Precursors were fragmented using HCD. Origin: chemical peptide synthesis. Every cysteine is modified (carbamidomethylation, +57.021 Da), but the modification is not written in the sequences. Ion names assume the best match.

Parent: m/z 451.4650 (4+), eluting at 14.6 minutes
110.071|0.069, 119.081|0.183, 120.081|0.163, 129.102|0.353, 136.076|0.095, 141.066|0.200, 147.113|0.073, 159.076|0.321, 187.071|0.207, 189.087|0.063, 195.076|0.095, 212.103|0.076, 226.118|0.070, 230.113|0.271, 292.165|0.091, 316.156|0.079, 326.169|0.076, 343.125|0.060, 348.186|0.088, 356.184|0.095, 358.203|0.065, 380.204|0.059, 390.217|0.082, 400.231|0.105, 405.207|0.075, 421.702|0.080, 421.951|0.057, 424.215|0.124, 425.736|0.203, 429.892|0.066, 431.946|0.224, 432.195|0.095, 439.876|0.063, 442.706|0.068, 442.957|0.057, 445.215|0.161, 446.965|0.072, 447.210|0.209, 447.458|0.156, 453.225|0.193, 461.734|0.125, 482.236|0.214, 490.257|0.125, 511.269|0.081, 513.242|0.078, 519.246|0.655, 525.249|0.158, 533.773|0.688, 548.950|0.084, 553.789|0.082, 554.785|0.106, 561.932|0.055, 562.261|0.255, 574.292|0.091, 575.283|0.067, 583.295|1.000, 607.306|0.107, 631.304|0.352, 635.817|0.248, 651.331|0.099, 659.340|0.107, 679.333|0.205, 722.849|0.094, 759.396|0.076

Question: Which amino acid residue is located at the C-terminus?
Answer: The residue is arginine (R).

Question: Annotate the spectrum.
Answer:
400.23 → y4
651.33 → y7 +GGH
326.17 → y7++
390.22 → y8++ +K
425.74 → y9++ +A
490.26 → y10++ +E
533.77 → y11++ +S
356.18 → y11+++
607.31 → y12++ +F
405.21 → y12+++
635.82 → y13++ +G
424.22 → y13+++
679.33 → y14++ +S
453.23 → y14+++
722.85 → y15++ +S
482.24 → y15+++
525.25 → y16+++ +E
230.11 → b2 +TQ
212.10 → b2-H2O
446.97 → p-H2O++++
447.21 → p-NH3++++
226.12 → int GAP
380.20 → int KGGH
110.07 → immonium H
120.08 → immonium F
447.46 → p-NH3++++ isotope

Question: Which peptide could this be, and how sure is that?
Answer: TQESSGFSEAKGGHGAPR (prob. 99%)

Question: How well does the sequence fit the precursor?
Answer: We calculate m/z 451.4659, so the error is -1.9 ppm.

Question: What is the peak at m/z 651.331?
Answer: The signal at m/z 651.331 is annotated y7: the last 7 residues (GGHGAPR), charge 1+.